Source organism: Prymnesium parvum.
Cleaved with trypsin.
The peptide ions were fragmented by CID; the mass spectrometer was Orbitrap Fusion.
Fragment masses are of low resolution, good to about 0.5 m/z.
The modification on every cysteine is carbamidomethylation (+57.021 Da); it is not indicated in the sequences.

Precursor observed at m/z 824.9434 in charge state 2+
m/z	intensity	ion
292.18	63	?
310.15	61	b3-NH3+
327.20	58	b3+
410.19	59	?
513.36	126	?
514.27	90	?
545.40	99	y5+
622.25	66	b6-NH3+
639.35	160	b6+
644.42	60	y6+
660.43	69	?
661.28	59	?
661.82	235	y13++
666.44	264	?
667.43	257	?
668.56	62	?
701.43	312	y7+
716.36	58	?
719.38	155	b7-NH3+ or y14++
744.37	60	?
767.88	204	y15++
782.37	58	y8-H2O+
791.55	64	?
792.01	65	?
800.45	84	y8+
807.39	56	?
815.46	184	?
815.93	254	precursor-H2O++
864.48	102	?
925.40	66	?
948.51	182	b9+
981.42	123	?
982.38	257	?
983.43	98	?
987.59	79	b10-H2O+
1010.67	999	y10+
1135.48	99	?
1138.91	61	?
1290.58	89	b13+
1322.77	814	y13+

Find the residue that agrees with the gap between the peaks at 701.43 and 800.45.
A gap of 99.02 fits valine (V), residue mass 99.07.

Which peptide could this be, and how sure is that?
1. NPDPSQPLVGVADIVK | 99%